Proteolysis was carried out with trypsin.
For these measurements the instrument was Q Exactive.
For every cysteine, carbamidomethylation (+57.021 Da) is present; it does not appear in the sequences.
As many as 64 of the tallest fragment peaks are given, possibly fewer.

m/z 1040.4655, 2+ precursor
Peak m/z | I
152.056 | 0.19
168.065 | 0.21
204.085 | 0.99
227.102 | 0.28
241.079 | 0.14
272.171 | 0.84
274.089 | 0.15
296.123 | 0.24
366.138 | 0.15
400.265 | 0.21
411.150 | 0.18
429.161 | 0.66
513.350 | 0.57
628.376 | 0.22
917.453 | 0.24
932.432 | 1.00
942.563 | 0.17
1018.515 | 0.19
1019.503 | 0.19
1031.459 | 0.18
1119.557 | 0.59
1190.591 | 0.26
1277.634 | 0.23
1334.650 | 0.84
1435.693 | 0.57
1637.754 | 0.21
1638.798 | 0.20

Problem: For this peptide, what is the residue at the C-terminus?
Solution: Arginine, written R.

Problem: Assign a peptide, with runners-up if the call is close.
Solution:
1. ESPESDTGSATTSSDDIKPR (confidence 99%)

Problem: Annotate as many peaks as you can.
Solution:
  227.102 internal PE
  272.171 y2
  296.123 b3-H2O
  400.265 y3
  429.161 internal PESD
  513.350 y4
  628.376 y5
  917.453 y8
  932.432 y18++
  1018.515 y9
  1031.459 precursor-H2O++
  1119.557 y10
  1190.591 y11
  1277.634 y12
  1334.650 y13
  1435.693 y14
  1637.754 y16